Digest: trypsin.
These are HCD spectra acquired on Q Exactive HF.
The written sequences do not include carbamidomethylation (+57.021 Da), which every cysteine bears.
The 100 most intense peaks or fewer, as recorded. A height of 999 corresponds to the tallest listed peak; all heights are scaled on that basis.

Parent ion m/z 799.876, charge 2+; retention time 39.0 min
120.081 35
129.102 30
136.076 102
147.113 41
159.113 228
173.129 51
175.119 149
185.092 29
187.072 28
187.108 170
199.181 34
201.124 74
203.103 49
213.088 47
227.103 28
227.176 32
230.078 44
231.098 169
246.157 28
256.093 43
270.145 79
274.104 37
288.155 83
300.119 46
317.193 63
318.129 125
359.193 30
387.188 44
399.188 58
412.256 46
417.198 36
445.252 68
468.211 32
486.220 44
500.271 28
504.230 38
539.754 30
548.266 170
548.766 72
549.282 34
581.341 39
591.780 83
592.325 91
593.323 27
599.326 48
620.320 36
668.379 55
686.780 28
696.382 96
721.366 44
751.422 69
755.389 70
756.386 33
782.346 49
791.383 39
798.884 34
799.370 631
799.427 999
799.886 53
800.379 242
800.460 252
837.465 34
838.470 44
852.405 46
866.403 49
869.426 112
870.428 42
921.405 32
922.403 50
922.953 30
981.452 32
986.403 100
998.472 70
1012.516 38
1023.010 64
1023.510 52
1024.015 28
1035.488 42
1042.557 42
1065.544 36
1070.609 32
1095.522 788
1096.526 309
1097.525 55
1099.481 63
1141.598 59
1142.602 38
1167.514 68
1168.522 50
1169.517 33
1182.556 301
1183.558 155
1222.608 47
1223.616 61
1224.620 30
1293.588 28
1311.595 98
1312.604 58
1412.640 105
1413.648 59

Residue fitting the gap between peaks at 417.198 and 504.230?
The interval measures 87.032 and matches serine (S), residue mass 87.032.

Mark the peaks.
175.119 y1 +R, 246.157 y2 +A, 317.193 y3 +A, 445.252 y4 +Q, 592.325 y5 +F, 755.389 y6 +Y, 869.426 y7 +N, 998.472 y8 +E, 1095.522 y9 +P, 548.266 y9(2+), 1182.556 y10 +S, 591.780 y10(2+), 1311.595 y11 +E, 1412.640 y12 +T, 187.108 b2 +SV, 288.155 b3 +T, 417.198 b4 +E, 504.230 b5 +S, 852.405 y7-NH3, 981.452 y8-NH3, 539.754 y9-NH3(2+), 1293.588 y11-H2O, 270.145 b3-H2O, 399.188 b4-H2O, 486.220 b5-H2O, 159.113 a2, 173.129 VT-CO internal, 185.092 SP internal, 201.124 VT internal, 203.103 TE-CO internal, 213.088 TE-H2O internal, 227.103 PE internal, 231.098 TE internal, 300.119 TES-H2O internal, 318.129 TES internal, 120.081 imm. F, 136.076 imm. Y, 548.766 y9(2+) iso1, 593.323 y5 iso1, 756.386 y6 iso1, 870.428 y7 iso1, 1096.526 y9 iso1, 1097.525 y9 iso2, 1183.558 y10 iso1, 1312.604 y11 iso1, 1413.648 y12 iso1

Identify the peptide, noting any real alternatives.
SVTESPENYFQAAR
Chance of being right: 99%
Runners-up: -

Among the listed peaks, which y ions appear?
y1, y2, y3, y4, y5, y6, y7, y8, y9, y10, y11 and y12.